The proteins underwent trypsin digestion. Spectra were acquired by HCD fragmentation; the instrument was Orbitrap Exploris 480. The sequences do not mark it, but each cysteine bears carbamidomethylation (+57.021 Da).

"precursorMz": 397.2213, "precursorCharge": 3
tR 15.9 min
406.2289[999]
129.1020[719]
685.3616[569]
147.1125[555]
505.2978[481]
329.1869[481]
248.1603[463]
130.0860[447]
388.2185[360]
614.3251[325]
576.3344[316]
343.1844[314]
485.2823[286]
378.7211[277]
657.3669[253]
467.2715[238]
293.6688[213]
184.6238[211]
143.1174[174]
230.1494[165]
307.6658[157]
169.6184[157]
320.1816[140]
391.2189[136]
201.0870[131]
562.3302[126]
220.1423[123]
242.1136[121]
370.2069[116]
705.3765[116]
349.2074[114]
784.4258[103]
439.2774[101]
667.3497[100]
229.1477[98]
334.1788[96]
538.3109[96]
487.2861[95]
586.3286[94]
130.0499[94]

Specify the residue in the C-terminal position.
Lysine (K)

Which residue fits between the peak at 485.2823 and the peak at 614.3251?
They sit 129.0428 apart, and that matches glutamate (E) (residue mass 129.0426).

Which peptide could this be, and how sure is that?
  RKAEEAVGTTK: very strong

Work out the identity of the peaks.
406.2289 → y4
129.1020 → y1-H2O
685.3616 → b6
147.1125 → y1
505.2978 → y5
248.1603 → y2
130.0860 → y1-NH3
388.2185 → y4-H2O
614.3251 → b5
576.3344 → y6
343.1844 → b6 2+
485.2823 → b4
657.3669 → a6
467.2715 → b4-H2O
230.1494 → y2-H2O
307.6658 → b5 2+
169.6184 → b3-H2O 2+
391.2189 → precursor-H2O 3+
201.0870 → internal-AE
705.3765 → y7
349.2074 → y3
784.4258 → b7
667.3497 → b6-H2O
334.1788 → b6-H2O 2+
487.2861 → y5-H2O
586.3286 → a5

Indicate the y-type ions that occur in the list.
y1, y2, y3, y4, y5, y6 and y7.

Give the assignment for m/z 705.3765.
m/z 705.3765 = y7; the last 7 residues (EAVGTTK), charge 1+.

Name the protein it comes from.
(rape) hypothetical protein (BnaAnng35040D, A0A078JTB5, Brassica napus), residues 82 to 92; it is shared, with other genes numbering 2.

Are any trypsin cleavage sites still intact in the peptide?
No cut occurred after R1 and K2, so the count is 2.